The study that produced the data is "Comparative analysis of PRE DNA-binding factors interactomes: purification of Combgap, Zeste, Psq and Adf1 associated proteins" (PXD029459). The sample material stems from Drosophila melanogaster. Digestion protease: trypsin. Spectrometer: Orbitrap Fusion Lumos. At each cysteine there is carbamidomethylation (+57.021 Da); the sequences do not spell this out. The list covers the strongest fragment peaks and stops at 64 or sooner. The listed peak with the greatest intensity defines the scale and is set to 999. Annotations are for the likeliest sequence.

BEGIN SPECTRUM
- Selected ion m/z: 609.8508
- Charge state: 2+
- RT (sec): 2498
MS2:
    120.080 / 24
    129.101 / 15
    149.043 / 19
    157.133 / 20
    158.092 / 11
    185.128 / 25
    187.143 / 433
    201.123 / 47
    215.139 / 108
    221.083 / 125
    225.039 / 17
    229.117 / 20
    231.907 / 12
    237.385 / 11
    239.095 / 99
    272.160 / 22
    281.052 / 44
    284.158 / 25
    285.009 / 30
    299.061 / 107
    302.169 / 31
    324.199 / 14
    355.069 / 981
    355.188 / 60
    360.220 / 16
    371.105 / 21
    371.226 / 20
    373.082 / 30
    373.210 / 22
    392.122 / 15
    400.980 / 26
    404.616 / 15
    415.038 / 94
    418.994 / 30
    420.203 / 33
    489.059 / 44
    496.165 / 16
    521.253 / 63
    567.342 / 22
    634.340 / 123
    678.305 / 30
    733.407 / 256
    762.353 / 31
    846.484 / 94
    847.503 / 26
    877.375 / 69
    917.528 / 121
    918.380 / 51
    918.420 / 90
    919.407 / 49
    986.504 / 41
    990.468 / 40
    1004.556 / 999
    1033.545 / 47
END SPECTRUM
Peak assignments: 420.203: y4; 521.253: y5 +T; 634.340: y6 +L; 733.407: y7 +V; 846.484: y8 +I; 917.528: y9 +A; 1004.556: y10 +S; 215.139: b2 +TI; 302.169: b3 +S; 373.210: b4 +A; 129.101: y1-18; 284.158: b3-18; 567.342: b6-18; 187.143: a2; 157.133: internal AI-28; 185.128: internal AI; 201.123: internal IS; 272.160: internal ISA; 371.226: internal SAIV
Possible peptides:
1. TISAIVLTGSEK, probability 0.99
Modifications: none
Calculated monoisotopic mass: 1217.6867 Da
Mass error: +0.3 ppm
Source protein: Probable enoyl-CoA hydratase, mitochondrial (Echs1, Q7JR58)
Protein's organism: Drosophila melanogaster
Measured neutral mass: 1217.687 Da
Residues whose order the peaks leave open: T1-I2, G9-K12